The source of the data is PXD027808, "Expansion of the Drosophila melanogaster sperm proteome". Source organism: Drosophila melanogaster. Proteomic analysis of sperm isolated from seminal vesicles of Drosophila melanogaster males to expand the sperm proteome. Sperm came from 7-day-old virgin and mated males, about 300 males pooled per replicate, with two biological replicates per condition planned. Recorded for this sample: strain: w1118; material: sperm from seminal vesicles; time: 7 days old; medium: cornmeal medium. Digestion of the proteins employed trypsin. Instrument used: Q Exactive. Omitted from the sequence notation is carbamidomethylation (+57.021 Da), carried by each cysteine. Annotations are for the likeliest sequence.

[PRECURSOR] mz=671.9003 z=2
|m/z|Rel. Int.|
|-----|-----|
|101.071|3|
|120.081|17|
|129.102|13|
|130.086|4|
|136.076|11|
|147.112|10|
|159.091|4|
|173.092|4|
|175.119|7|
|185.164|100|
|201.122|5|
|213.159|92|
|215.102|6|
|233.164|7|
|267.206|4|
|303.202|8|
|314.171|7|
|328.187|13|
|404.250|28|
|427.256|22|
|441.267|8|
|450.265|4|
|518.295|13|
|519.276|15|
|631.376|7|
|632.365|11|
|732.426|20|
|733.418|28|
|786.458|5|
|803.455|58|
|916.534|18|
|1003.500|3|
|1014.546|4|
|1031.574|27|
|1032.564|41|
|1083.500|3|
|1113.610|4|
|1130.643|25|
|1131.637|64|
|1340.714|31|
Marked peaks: 147.112 = y1 +K, 303.202 = y3 +GV, 404.250 = y4 +T, 518.295 = y5 +N, 631.376 = y6 +L, 732.426 = y7 +T, 803.455 = y8 +A, 916.534 = y9 +I, 1031.574 = y10 +D, 1130.643 = y11 +V, 213.159 = b2 +LV, 427.256 = b4 +VD, 129.102 = y1-H2O, 130.086 = y1-NH3, 450.265 = y9-NH3++, 1014.546 = y10-NH3, 1113.610 = y11-NH3, 185.164 = a2, 173.092 = internal-AT, 215.102 = internal-VD, 314.171 = internal-VVD, 328.187 = internal-VDI
Peptide: LVVDIATLNTGVK
Confidence: 99%
Close rivals: none close
Mass error: -0.5 ppm; Share of listed intensity explained: 65%; Bonds covered: 10 of 12; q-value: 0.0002; Protein's organism: Drosophila melanogaster